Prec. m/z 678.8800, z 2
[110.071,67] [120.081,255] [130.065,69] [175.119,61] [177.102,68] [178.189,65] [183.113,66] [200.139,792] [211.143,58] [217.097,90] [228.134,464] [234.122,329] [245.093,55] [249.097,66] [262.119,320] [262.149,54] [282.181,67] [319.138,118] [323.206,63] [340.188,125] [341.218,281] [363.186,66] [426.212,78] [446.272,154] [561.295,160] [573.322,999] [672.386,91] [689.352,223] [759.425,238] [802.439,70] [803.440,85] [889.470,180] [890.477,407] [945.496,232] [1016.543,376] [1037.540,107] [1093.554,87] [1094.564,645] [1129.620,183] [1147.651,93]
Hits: {"NLIAWSVPLESK": "very high, 99%"}
Modifications: none
Monoisotopic mass: 1355.7449 Da
Precursor mass error: +0.4 ppm
Explained intensity: 50%
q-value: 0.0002
Peak assignments:
[110.071,67] [?] [120.081,255] [?] [130.065,69] [?] [175.119,61] [?] [177.102,68] [?] [178.189,65] [?] [183.113,66] [?] [200.139,792] [a2] [211.143,58] [PL internal] [217.097,90] [?] [228.134,464] [b2] [234.122,329] [?] [245.093,55] [?] [249.097,66] [?] [262.119,320] [?] [262.149,54] [?] [282.181,67] [?] [319.138,118] [?] [323.206,63] [b3-H2O] [340.188,125] [PLE internal] [341.218,281] [b3] [363.186,66] [y3] [426.212,78] [?] [446.272,154] [?] [561.295,160] [?] [573.322,999] [y5] [672.386,91] [y6] [689.352,223] [?] [759.425,238] [y7] [802.439,70] [?] [803.440,85] [?] [889.470,180] [?] [890.477,407] [?] [945.496,232] [y8] [1016.543,376] [y9] [1037.540,107] [?] [1093.554,87] [?] [1094.564,645] [?] [1129.620,183] [y10] [1147.651,93] [?]

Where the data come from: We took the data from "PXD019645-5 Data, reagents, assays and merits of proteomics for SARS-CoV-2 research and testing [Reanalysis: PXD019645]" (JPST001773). Digestion: trypsin. Measurements were performed with Orbitrap Fusion Lumos as the instrument.